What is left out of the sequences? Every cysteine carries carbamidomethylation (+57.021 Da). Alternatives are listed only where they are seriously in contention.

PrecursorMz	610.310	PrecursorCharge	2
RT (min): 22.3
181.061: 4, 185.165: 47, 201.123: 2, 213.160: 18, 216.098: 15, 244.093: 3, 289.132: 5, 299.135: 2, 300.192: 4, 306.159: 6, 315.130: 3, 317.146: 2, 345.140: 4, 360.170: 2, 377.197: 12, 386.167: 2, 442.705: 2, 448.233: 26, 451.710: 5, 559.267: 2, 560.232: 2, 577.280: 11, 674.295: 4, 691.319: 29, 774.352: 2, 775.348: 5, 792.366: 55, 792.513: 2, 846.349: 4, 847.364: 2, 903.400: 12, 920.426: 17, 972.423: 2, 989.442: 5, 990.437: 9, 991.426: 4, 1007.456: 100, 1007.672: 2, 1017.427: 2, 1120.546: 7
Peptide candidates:
1. VLSQTNEAAMR (confident)
Formula: C49H86N16O18S; Calculated monoisotopic mass: 1218.6027 Da; Matched intensity: 95%; Bonds covered: 9 of 10; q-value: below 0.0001; Taxon: Leishmania mexicana; Measured neutral mass: 1218.605 Da
Labelled peaks: 185.17 (a2+), 201.12 (LS internal), 213.16 (b2+), 216.10 (SQ internal), 244.09 (NE internal), 289.13 (y2-NH3+), 299.14 (SQT-H2O internal), 300.19 (b3+), 306.16 (y2+), 315.13 (NEA internal), 317.15 (SQT internal), 345.14 (TNE internal), 360.17 (y3-NH3+), 377.20 (y3+), 386.17 (NEAA internal), 448.23 (y4+), 451.71 (y8-H2O++), 559.27 (y5-H2O+), 577.28 (y5+), 674.30 (y6-NH3+), 691.32 (y6+), 774.35 (y7-H2O+), 775.35 (y7-NH3+), 792.37 (y7+), 903.40 (y8-NH3+), 920.43 (y8+), 989.44 (y9-H2O+), 990.44 (y9-NH3+), 1007.46 (y9+), 1120.55 (y10+)

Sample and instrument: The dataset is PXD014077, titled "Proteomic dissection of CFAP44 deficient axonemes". Sample origin: Leishmania mexicana MHOM/GT/2001/U1103. Conditions of this sample: strain: MHOM/GT/2001/U1103 Cas9 T7; material: flagellar skeletons (axonemes) of promastigotes; genotype: parental (Cas9 T7); extract: detergent- and salt-insoluble flagellar skeleton fraction. The protein sample was treated with trypsin for digestion. Fragmentation was carried out by HCD, with Q Exactive as the instrument.